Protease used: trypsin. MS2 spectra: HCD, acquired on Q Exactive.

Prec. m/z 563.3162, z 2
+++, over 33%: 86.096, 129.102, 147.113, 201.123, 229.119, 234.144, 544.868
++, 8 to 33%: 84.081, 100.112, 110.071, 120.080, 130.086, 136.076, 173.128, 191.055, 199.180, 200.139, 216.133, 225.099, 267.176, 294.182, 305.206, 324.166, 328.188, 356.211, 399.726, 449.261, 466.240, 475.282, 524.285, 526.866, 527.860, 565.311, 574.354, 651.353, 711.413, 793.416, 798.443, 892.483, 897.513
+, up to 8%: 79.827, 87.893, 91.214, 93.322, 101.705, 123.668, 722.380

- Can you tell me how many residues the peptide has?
  A total of 11 residues.

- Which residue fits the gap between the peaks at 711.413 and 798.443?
  That is a gap of 87.030, so it matches serine (S) (residue mass 87.032).

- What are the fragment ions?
  84.081 (imm K-NH3), 86.096 (imm L/I), 110.071 (imm H), 129.102 (y1-H2O), 130.086 (y1-NH3), 147.113 (y1), 201.123 (a2), 216.133 (y2-H2O), 225.099 (int(SH)), 229.119 (b2), 234.144 (y2), 324.166 (int(VSH)), 328.188 (b3), 356.211 (y7^2), 399.726 (y8^2), 449.261 (y9^2), 475.282 (y5), 574.354 (y6), 651.353 (b6), 711.413 (y7), 722.380 (b7), 793.416 (b8), 798.443 (y8), 892.483 (b9), 897.513 (y9)

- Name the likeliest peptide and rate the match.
  DLVSHVAAVSK - 0.99